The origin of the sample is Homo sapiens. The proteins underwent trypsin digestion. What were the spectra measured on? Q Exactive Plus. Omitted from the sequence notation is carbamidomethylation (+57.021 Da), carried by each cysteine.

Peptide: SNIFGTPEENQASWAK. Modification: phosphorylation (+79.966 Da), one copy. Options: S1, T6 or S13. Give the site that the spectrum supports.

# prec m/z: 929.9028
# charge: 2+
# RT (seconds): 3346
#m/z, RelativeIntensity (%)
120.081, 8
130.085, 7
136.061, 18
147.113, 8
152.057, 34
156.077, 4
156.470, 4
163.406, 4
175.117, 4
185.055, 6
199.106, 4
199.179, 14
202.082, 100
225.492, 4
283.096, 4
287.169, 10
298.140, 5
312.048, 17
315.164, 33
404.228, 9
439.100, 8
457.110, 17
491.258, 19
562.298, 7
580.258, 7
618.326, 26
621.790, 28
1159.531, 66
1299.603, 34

Putting the modification on T6 matches b2 at 202.082 and b3 at 315.164; putting it on S1 does not. The ion evidence from y4 at 491.258, y5 at 562.298 and y10 at 1159.531 matches a modified T6 and not a modification on S13. Site = T6; peptide = SNIFGT(ph)PEENQASWAK.

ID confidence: confident
Annotation:
120.081: F immonium
130.085: y1-17
147.113: y1
185.055: b2-17
202.082: b2
287.169: a3
298.140: b3-17
315.164: b3
404.228: y3
491.258: y4
562.298: y5
621.790: y11-98^2
1159.531: y10
1299.603: y12-98